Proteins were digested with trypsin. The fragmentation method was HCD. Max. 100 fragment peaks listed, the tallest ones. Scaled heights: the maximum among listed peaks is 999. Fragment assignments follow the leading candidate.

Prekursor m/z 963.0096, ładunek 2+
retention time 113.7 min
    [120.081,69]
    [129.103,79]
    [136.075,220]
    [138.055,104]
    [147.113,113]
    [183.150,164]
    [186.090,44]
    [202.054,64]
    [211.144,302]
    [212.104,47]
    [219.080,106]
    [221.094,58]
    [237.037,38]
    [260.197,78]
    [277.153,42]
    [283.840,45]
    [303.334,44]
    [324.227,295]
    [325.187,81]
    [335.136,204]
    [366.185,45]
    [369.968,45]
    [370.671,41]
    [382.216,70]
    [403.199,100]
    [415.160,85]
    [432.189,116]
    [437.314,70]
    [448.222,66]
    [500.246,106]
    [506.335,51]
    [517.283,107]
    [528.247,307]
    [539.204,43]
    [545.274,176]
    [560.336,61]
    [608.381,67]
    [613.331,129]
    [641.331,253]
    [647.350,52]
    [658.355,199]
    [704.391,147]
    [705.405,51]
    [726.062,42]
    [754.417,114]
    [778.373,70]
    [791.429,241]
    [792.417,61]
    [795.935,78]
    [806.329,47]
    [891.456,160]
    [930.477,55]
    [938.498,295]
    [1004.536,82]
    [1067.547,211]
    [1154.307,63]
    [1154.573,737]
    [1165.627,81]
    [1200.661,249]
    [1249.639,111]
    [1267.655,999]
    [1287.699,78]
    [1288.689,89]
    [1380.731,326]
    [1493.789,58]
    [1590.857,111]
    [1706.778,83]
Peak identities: {"y1 +K": 147.113, "y2 +L": 260.197, "y5 +SNV": 560.336, "y7 +GS": 704.391, "y8 +S": 791.429, "y9 +F": 938.498, "y10 +E": 1067.547, "y11 +S": 1154.573, "y12 +L": 1267.655, "y13 +I": 1380.731, "y15 +PL": 1590.857, "y15^2": 795.935, "b2 +YG": 221.094, "b3 +N": 335.136, "b4 +P": 432.189, "b5 +L": 545.274, "b6 +I": 658.355, "y1-H2O": 129.103, "y12-H2O": 1249.639, "b4-NH3": 415.160, "b5-NH3": 528.247, "b6-NH3": 641.331, "b7-NH3": 754.417, "internal PL-CO": 183.150, "internal PL": 211.144, "internal NP": 212.104, "internal PLI": 324.227, "internal NPL": 325.187, "internal PLIL": 437.314, "Imm-F": 120.081, "Imm-Y": 136.075}
Candidates:
1. YGNPLILSEFSGSSNVLK 99%
Modifications: none | Calculated monoisotopic mass: 1923.9942 Da | Precursor mass error: +5.4 ppm | Cleavages seen: 13 of 17 | Precursor neutral mass: 1924.005 Da | Termini: one end was not made by the enzyme | Stretches of unproven order: Y1-G2, G12-S13, S14-V16